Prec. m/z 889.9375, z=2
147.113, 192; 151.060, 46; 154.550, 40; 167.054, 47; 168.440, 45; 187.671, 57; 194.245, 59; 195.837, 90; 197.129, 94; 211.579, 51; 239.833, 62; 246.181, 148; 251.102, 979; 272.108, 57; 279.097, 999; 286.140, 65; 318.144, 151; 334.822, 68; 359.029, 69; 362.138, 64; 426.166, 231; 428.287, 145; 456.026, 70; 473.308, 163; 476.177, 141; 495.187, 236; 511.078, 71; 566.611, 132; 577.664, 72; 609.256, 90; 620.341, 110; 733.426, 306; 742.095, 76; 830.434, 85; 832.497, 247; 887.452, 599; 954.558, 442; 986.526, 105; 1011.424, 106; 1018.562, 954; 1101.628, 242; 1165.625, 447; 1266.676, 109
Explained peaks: {"y(1) +K": 147.11, "y(2) +V": 246.18, "y(4) +VQ": 473.31, "y(5) +M[+15.9949]": 620.34, "y(6) +L": 733.43, "y(7) +V": 832.50, "y(9) +GE": 1018.56, "y(10) +F": 1165.63, "y(11) +T": 1266.68, "b(2) +DY": 279.10, "b(3) +F": 426.17, "y(9)-CH4SO": 954.56, "y(10)-CH4SO": 1101.63, "b(4)-H2O": 495.19, "a(2)": 251.10, "int(GEV)": 286.14}
Best candidate: DYFSTFGEVLM[+15.9949]VQVK, 0.99
Mods: oxidation on M11 | Formula: C82H123N17O25S | Precursor mass error: +0.4 ppm | Intensity explained: 69% | Protein: TAR DNA-binding protein 43 (Tardbp, Q921F2) | Position in protein: 122-136 | Protein's organism: Mus musculus | Precursor neutral mass: 1777.860 Da | Residues whose order the peaks leave open: D1-Y2, G7-E8, V12-Q13

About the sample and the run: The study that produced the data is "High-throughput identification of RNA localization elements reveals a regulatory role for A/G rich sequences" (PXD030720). The analysed material came from Mus musculus. Sample details: material: RNA pull-down eluate from differentiated neuronal cell lysate; extract: desthiobiotinylated RNA affinity purification. Digestion: trypsin. The mass spectrometer was Q Exactive HF. Where isotope peaks gave a fragment's charge, it was converted to its singly charged m/z.